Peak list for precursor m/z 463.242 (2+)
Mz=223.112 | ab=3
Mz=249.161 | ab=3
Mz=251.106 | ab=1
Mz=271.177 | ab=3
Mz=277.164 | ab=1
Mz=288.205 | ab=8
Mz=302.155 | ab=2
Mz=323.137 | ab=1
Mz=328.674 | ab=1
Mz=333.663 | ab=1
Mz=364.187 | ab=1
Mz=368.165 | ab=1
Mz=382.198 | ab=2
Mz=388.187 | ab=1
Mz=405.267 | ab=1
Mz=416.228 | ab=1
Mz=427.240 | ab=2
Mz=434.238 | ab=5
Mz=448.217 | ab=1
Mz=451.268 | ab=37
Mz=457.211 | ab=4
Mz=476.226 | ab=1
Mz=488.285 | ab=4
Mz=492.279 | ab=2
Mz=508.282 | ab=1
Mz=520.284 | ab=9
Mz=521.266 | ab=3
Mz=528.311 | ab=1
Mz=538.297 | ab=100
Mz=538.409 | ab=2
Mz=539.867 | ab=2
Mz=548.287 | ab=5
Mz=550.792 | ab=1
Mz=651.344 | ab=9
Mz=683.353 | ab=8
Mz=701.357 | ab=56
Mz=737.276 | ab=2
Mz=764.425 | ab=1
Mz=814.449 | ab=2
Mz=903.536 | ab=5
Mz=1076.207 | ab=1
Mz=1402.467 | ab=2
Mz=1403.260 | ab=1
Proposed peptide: [Gln->pyro-Glu]-QLYPFFK (high)
Modifications: cyclisation to pyroglutamate on the N-terminus
Molecular formula: C49H64N8O10
Theoretical neutral mass: 924.4745 Da
Share of listed intensity explained: 54%
Backbone bonds with an ion: 3 of 6
Taxon: Homo sapiens
Fragment annotation:
Mz=223.112 | ab=3 | annotation=?
Mz=249.161 | ab=3 | annotation=?
Mz=251.106 | ab=1 | annotation=?
Mz=271.177 | ab=3 | annotation=?
Mz=277.164 | ab=1 | annotation=?
Mz=288.205 | ab=8 | annotation=?
Mz=302.155 | ab=2 | annotation=?
Mz=323.137 | ab=1 | annotation=?
Mz=328.674 | ab=1 | annotation=?
Mz=333.663 | ab=1 | annotation=?
Mz=364.187 | ab=1 | annotation=?
Mz=368.165 | ab=1 | annotation=?
Mz=382.198 | ab=2 | annotation=?
Mz=388.187 | ab=1 | annotation=b3
Mz=405.267 | ab=1 | annotation=?
Mz=416.228 | ab=1 | annotation=?
Mz=427.240 | ab=2 | annotation=?
Mz=434.238 | ab=5 | annotation=?
Mz=448.217 | ab=1 | annotation=?
Mz=451.268 | ab=37 | annotation=?
Mz=457.211 | ab=4 | annotation=?
Mz=476.226 | ab=1 | annotation=?
Mz=488.285 | ab=4 | annotation=?
Mz=492.279 | ab=2 | annotation=?
Mz=508.282 | ab=1 | annotation=?
Mz=520.284 | ab=9 | annotation=?
Mz=521.266 | ab=3 | annotation=y4-NH3
Mz=528.311 | ab=1 | annotation=?
Mz=538.297 | ab=100 | annotation=y4
Mz=538.409 | ab=2 | annotation=?
Mz=539.867 | ab=2 | annotation=?
Mz=548.287 | ab=5 | annotation=?
Mz=550.792 | ab=1 | annotation=?
Mz=651.344 | ab=9 | annotation=?
Mz=683.353 | ab=8 | annotation=?
Mz=701.357 | ab=56 | annotation=y5
Mz=737.276 | ab=2 | annotation=?
Mz=764.425 | ab=1 | annotation=?
Mz=814.449 | ab=2 | annotation=y6
Mz=903.536 | ab=5 | annotation=?
Mz=1076.207 | ab=1 | annotation=?
Mz=1402.467 | ab=2 | annotation=?
Mz=1403.260 | ab=1 | annotation=?

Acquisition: Sample source (organism): Homo sapiens. Sample details: material: esophageal biopsy. Digested with trypsin. The spectra were recorded on timsTOF Pro 2.